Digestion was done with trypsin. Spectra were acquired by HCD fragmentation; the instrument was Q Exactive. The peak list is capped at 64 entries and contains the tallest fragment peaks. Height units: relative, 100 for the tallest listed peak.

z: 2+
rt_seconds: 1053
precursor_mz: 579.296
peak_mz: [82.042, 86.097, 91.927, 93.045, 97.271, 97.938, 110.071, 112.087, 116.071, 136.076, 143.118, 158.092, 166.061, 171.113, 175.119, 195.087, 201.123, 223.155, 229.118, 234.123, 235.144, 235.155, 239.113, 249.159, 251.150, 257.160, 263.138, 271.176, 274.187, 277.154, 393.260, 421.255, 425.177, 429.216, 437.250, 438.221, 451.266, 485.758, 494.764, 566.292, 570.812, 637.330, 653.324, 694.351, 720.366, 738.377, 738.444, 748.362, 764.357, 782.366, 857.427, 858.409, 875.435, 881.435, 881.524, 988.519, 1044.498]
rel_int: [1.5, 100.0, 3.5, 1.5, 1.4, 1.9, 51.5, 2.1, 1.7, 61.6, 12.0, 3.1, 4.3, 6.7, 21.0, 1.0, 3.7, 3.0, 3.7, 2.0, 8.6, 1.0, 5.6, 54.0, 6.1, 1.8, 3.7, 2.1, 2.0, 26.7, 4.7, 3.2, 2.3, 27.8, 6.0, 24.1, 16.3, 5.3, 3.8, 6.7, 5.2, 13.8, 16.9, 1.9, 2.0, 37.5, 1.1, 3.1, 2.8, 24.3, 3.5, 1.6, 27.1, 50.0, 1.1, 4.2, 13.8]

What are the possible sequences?
IYVESEYVR, 99%

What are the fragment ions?
86.097 L/I immonium, 112.087 R-NH3 immonium, 136.076 Y immonium, 158.092 y1-NH3, 175.119 y1, 201.123 int. VE-CO, 229.118 int. VE, 235.144 int. YV-CO, 249.159 a2, 257.160 y2-NH3, 263.138 int. YV, 274.187 y2, 277.154 b2, 437.250 y3, 566.292 y4, 653.324 y5, 764.357 y6-H2O, 782.366 y6, 881.435 y7, 1044.498 y8
Likely interfering peptide: GLIHTADYLR, 2+, precursor 579.82. Ions: 171.113 b2, 421.255 b4, 451.266 y3, 637.330 y5, 738.377 y6, 875.435 y7, 988.519 y8